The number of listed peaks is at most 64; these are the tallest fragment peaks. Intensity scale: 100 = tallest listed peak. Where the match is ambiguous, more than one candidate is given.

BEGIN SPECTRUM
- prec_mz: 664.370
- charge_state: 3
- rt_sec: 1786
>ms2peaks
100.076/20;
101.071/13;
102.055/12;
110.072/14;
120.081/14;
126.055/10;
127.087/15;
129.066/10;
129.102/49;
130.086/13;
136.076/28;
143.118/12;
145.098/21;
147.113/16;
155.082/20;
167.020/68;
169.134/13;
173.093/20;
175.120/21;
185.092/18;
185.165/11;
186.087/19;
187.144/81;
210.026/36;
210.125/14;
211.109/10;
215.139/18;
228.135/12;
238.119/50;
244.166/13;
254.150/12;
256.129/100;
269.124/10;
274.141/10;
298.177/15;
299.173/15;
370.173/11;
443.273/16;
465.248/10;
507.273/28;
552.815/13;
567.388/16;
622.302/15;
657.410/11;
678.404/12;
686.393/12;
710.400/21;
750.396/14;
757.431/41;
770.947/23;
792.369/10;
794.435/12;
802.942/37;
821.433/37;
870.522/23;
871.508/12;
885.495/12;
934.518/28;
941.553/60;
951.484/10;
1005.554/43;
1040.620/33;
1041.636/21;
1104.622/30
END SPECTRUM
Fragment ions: {"b3-H2O": 256.129, "y9-CH4SO": 941.553, "y9": 1005.554, "y7-CH4SO": 757.431, "y7": 821.433, "y15²⁺": 802.942, "y10-CH4SO": 1040.620, "y10": 1104.622, "y4": 507.273, "y8": 934.518, "y15-CH4SO²⁺": 770.947, "y8-CH4SO": 870.522, "y1": 175.120, "y13²⁺": 710.400, "a2": 145.098, "b2": 173.093, "b2-H2O": 155.082, "y4-CH4SO": 443.273, "internal IGQ": 299.173, "y5": 622.302, "y6": 750.396, "y10²⁺": 552.815, "imm Q": 101.071, "y6-CH4SO": 686.393, "y15-NH3²⁺": 794.435, "y13-CH4SO²⁺": 678.404, "b3": 274.141}
Likeliest peptide: ATTIGQTTLVAIAKDKM[Oxidation]GR
Posterior probability: 0.99
Lower-ranked matches: none close
Mods: oxidation on M17
Bond coverage: 12 of 18
Protein match: Nuclear pore membrane glycoprotein 210-like (NUP210L, Q5VU65)
Location: 1052-1070
Taxon: Homo sapiens
Observed mass: 1990.088 Da
Order taken from the database: A1-T2, G5-Q6, T7-L9, K16-G18

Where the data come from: Species of origin: Homo sapiens. Recorded for this sample: material: ejaculated spermatozoa. Digested with trypsin. Precursors were fragmented using HCD.